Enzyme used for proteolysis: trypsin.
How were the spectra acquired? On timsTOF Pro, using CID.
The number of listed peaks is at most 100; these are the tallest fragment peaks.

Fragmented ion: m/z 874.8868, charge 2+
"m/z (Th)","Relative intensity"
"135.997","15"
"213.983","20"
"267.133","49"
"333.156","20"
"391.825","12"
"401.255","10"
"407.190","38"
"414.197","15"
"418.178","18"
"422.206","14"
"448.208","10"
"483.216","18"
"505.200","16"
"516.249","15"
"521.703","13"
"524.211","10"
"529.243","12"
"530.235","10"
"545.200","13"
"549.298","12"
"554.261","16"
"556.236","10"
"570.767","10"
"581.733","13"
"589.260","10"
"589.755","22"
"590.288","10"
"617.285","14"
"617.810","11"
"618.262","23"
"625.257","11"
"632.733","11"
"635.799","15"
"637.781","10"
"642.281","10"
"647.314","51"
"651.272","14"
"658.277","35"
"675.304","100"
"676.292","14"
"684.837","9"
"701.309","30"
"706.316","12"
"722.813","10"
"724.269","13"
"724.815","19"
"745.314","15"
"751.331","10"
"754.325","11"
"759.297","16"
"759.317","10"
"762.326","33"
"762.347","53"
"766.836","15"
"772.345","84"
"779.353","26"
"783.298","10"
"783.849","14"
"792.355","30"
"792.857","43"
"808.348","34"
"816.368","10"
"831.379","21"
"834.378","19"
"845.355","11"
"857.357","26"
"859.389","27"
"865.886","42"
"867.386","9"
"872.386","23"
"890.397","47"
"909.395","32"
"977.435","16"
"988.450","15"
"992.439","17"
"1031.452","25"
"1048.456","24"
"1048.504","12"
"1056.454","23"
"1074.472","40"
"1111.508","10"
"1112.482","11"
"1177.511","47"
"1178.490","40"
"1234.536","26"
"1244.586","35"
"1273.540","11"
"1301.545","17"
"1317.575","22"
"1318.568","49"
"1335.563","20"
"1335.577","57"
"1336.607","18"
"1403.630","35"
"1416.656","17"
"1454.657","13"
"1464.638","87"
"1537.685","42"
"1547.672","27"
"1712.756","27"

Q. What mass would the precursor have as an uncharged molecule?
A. Subtract 1.00728 from the m/z and multiply the result by 2: 1747.759 Da.

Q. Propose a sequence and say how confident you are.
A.
  NAFGDGLSQSAEGTFTF, 99%

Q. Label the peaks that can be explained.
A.
y2: 267.13
b3: 333.16
GTFT internal: 407.19
y3: 414.20
b5: 505.20
b6-NH3: 545.20
y5-H2O: 554.26
a7: 647.31
b7-NH3: 658.28
b7: 675.30
y6: 701.31
b8-NH3: 745.31
b8: 762.35
y7: 772.35
y8: 859.39
precursor-H2O++: 865.89
b9-H2O: 872.39
b9: 890.40
b10: 977.44
b11-NH3: 1031.45
b11: 1048.46
y10-H2O: 1056.45
y10: 1074.47
b12: 1177.51
b13: 1234.54
y12: 1244.59
b14-H2O: 1317.58
b14-NH3: 1318.57
b14: 1335.58
b15-H2O: 1464.64

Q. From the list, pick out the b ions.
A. b3, b5, b7, b8, b9, b10, b11, b12, b13 and b14.

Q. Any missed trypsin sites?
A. None present.

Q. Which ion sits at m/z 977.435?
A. m/z 977.435 corresponds to b10, i.e. the first 10 residues (NAFGDGLSQS), charge 1+.